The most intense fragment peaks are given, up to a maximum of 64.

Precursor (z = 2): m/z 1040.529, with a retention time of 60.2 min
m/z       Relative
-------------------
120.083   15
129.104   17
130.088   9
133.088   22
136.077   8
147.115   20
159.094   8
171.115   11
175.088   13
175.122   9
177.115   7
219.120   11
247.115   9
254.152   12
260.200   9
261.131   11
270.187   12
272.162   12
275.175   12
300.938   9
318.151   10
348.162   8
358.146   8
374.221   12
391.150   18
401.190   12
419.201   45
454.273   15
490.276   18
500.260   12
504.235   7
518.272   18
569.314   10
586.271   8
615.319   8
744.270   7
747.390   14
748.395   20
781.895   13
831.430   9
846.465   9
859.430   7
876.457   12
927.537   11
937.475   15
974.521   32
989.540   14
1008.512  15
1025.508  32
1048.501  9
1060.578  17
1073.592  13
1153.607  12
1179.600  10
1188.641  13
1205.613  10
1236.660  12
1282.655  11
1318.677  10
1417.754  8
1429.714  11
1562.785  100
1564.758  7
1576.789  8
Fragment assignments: 175.12 y1 +R; 374.22 y3 +AQ; 747.39 y6 +MEI; 846.47 y7 +V; 974.52 y9 +GA; 1073.59 y10 +V; 1236.66 y11 +Y; 1562.79 y14 +PND; 781.90 y14^2; 831.43 y15^2 +V; 272.16 b3 +ASI; 419.20 b4 +M(ox); 518.27 b5 +V; 615.32 b6 +P; 254.15 b3-H2O; 401.19 b4-H2O; 454.27 b5-CH4SO; 500.26 b5-H2O; 490.28 a5; 348.16 int. SIM(ox); 136.08 immonium Y
Best candidate: ASIM(ox)VPNDYVGAVMEIAQR
Confidence: 0.99
Modified residues: oxidation on M4
Elemental formula: C89H146N24O29S2
Calculated mass: 2079.0129 Da
Cleavages seen: 11 of 18
Protein: Elongation factor 4 (lepA, A0AAW9K4C0)
Residues: 415-433
Species: Carnobacterium maltaromaticum
Observed mass: 2079.043 Da
Order not fixed by the main ion series: A1-I3, N7-D8, G11-A12, M14-I16, A17-Q18
Probable second peptide in the scan: GM(ox)WLFFEKPETEFFGAK (2+, m/z 1040.51): 147.12 y1; 275.18 y3; 391.15 b3; 504.24 b4; 569.31 y5; 1025.51 y9; 1153.61 y10; 1282.66 y11; 1429.71 y12; 1576.79 y13

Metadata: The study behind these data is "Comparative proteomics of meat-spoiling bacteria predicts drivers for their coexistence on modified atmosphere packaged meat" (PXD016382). The sample: material: bacterial cells; medium: meat simulation medium; time: exponential growth phase. The digestion used trypsin. Fragmentation by HCD; spectra measured on Q Exactive HF-X.